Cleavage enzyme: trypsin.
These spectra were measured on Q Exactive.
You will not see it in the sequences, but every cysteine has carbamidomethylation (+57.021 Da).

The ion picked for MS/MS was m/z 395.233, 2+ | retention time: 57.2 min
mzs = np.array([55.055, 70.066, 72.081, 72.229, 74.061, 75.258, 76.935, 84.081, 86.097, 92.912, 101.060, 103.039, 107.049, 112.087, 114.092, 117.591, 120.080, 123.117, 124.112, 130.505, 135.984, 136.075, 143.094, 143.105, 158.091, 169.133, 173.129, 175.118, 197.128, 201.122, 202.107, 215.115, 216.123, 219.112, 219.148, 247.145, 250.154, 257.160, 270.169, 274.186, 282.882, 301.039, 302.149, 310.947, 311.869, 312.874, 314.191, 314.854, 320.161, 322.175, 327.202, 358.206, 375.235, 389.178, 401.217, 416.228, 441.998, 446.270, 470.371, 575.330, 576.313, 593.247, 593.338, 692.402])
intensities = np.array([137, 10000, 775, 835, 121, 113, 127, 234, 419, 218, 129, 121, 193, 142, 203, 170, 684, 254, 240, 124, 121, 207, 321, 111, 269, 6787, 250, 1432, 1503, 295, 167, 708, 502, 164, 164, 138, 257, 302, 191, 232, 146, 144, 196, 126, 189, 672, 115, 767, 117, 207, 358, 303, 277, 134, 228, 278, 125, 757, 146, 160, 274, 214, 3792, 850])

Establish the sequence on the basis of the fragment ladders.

For precursor m/z 395.233 and charge 2+: neutral mass 788.451 Da.

Reading from the C-terminal end, the y series starts at water plus a proton (19.018):
y1 175.118: +156.100 = R
y2 274.186: +99.068 = V
y3 375.235: +101.049 = T
y4 446.270: +71.035 = A
y5 593.338: +147.068 = F
y6 692.402: +99.064 = V
Gap between the last y ion and the whole peptide (MH+): 97.06 = P

Spectrum assigned to PVFATVR (calc. 788.454 Da).

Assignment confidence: 0.99
Peak labels:
175.118 y1
274.186 y2
375.235 y3
446.270 y4
593.338 y5
692.402 y6
197.128 b2
158.091 y1-NH3
257.160 y2-NH3
358.206 y3-NH3
575.330 y5-H2O
576.313 y5-NH3
169.133 a2
173.129 internal TV-CO
201.122 internal TV
219.112 internal FA
219.148 internal VF-CO
247.145 internal VF
302.149 internal FAT-H2O
320.161 internal FAT
70.066 immonium P
72.081 immonium V
74.061 immonium T
112.087 immonium R-NH3
120.080 immonium F